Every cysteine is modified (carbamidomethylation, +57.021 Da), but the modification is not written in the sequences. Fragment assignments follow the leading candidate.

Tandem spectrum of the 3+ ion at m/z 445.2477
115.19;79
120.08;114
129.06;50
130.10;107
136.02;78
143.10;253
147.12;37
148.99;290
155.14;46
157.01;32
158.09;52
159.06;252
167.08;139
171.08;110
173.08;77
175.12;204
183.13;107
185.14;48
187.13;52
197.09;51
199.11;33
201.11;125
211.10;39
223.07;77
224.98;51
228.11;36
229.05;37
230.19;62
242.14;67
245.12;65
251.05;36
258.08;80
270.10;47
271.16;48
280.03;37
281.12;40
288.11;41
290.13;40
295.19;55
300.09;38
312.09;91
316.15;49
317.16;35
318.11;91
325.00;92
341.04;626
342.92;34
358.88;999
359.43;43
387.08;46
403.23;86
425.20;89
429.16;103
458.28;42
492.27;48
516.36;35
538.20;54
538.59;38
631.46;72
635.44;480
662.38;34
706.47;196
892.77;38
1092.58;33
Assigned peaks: [(175.12, "y1 +R"), (312.09, "y2 +H"), (425.20, "y3 +L"), (635.44, "y5 +PL"), (318.11, "y5++"), (706.47, "y6 +A"), (1092.58, "y9 +AEW"), (143.10, "b2 +AA"), (242.14, "b3 +V"), (158.09, "y1-NH3"), (358.88, "y9-H2O+++"), (115.19, "a2"), (341.04, "b7-H2O++ or y8+++"), (159.06, "immonium W")]
Candidate sequences:
* AAVAEWAPLLHR	99%
Mods: none | Formula: C62H96N18O15 | Precursor error: -6.7 ppm | Matched intensity: 53% | Backbone bonds with an ion: 7 of 11 | From protein: WD repeat-containing protein 75 second beta-propeller domain-containing protein (AB1Y20_010297, A0AB34K7Y9) | Neutral mass: 1332.721 Da

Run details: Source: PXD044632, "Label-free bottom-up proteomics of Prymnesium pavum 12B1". Species of origin: Prymnesium parvum. Experimental condition: strain: 12B1; material: lyophilized cell pellet; extract: tryptic peptides (urea/SDS lysate). The digesting enzyme was trypsin. Spectra were recorded on Orbitrap Fusion using HCD fragmentation. MS2 resolution: low (0.5 m/z tolerance).